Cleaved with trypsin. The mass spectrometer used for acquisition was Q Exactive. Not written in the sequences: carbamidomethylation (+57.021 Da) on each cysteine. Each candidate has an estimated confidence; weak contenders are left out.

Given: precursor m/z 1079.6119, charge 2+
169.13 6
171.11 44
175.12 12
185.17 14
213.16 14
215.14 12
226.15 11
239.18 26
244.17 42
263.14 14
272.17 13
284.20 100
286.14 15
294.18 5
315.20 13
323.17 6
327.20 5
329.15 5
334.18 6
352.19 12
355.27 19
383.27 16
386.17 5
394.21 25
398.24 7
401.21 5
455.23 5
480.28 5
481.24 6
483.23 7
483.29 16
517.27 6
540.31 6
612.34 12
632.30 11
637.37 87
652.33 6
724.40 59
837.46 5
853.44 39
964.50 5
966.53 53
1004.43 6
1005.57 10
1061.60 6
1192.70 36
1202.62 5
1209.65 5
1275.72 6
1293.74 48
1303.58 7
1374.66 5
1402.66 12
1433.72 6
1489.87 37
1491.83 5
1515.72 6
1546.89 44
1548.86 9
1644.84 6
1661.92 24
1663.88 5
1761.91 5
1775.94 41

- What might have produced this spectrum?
  VALVNDGPVTLLLESPGPAAPK, probability 99%

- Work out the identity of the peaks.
  244.17 y2
315.20 y3
483.29 y5
540.31 y6
637.37 y7
724.40 y8
853.44 y9
1293.74 y13
1489.87 y15
1546.89 y16
1661.92 y17
1775.94 y18
171.11 b2
284.20 b3
383.27 b4
612.34 b6
966.53 b10
1192.70 b12
226.15 y2-18
480.28 b5-17
652.33 b7-17
1061.60 b11-18
355.27 a4
185.17 internal LV-28
213.16 internal LV
215.14 internal TL
323.17 internal PGPA
327.20 internal LVN
329.15 internal VND
386.17 internal VNDG
394.21 internal PGPAA
398.24 internal ALVN

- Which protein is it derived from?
  D-aminoacyl-tRNA deacylase (dtd, Q1DDE5), residues 131 to 152.

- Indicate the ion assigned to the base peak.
  What appears at m/z 284.20 is b3, namely the first 3 residues (VAL), charge 1+.